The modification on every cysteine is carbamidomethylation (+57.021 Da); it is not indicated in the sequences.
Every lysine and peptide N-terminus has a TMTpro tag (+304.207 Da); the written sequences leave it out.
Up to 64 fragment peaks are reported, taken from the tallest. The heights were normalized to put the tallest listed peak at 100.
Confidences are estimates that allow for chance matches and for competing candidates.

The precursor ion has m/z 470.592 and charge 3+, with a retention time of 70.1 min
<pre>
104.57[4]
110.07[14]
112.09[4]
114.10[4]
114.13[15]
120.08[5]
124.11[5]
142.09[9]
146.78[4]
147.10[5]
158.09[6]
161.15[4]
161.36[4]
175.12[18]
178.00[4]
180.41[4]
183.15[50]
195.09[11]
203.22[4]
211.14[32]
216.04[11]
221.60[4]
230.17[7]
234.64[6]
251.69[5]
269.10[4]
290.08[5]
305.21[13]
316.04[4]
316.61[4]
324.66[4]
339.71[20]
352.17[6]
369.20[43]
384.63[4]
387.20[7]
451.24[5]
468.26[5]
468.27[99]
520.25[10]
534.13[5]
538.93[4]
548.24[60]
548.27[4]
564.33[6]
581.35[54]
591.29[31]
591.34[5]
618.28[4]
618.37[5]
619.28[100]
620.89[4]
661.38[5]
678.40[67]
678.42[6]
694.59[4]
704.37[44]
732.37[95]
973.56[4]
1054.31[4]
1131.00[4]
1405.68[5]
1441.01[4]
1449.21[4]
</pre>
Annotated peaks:
mz,ion
110.07,Imm-H
112.09,Imm-R-17
158.09,y1-17
175.12,y1
183.15,int. LP-28
195.09,int. GH
211.14,int. LP
216.04,Imm-Y(ph)
234.64,y4^2+
305.21,cleaved tag
339.71,y6^2+
352.17,y3-17
369.20,y3
451.24,y4-17
468.27,y4
520.25,a1
548.24,b1
564.33,y5-17
581.35,y5
591.29,a2
619.28,b2
661.38,y6-17
678.40,y6
704.37,a3
732.37,b3
Peptide call: Y(+79.97)ALPLVGHR [0.99]
Chemical formula: C56[13C]7H102N15[15N]2O17P
Calculated mass: 1408.7553 Da
Explained intensity: 81%
Cleavages seen: 7 of 8
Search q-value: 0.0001
Precursor neutral mass: 1408.754 Da
Order not fixed by the main ion series: G7-H8

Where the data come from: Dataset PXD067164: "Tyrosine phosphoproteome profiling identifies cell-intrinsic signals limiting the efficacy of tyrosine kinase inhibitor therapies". Sampled organism(s): Homo sapiens. Conditions of this sample: material: cultured cancer cells; medium: RPMI-1640 with 10% FBS; extract: phosphotyrosine peptide immunoprecipitation then Fe-NTA enrichment. Protease for the digest: trypsin. Acquisition details: instrument Orbitrap Exploris 480, fragmentation HCD.